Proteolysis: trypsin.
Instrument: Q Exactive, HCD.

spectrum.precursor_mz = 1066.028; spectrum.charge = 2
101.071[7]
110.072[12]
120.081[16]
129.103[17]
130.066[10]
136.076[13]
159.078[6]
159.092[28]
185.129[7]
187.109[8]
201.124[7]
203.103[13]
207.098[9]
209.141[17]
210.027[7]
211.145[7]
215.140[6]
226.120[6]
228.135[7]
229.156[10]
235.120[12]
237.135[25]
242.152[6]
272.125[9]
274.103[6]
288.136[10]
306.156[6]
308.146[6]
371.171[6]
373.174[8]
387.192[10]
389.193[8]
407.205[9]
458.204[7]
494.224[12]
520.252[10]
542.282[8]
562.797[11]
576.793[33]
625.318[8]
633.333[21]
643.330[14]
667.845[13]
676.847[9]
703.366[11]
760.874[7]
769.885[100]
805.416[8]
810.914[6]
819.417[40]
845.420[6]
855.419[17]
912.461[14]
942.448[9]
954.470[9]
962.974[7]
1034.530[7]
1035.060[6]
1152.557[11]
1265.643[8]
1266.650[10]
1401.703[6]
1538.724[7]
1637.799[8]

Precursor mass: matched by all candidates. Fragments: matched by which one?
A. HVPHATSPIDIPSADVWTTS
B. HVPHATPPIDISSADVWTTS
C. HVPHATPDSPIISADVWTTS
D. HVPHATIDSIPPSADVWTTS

C
Count of matched b and y ions: 15 for A, 14 for B, 19 for C and 14 for D.

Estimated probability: 0.99
Ion assignments:
b15^2+ 769.885
b16^2+ 819.417
b11^2+ 576.793
Imm-W 159.092
b2 237.135
b12^2+ 633.333
b8 855.419
a2 209.141
b17^2+ 912.461
b6 643.330
internal-TT 203.103
b13-H2O^2+ 667.845
y4 494.224
internal-PH 235.120
Imm-H 110.072
b11 1152.557
b14-H2O^2+ 703.366
internal-WT 288.136
b10^2+ 520.252
b12 isotope 1266.650
b13^2+ 676.847
y2 207.098
internal-PHAT 407.205
b9 942.448
b12 1265.643
internal-SADV 373.174
b5 542.282
b16 1637.799
b6-H2O 625.318
b15-H2O^2+ 760.874
b18^2+ 962.974
internal-PI 211.145
internal-IS 201.124
y3 308.146
internal-SAD 274.103
internal-PHA 306.156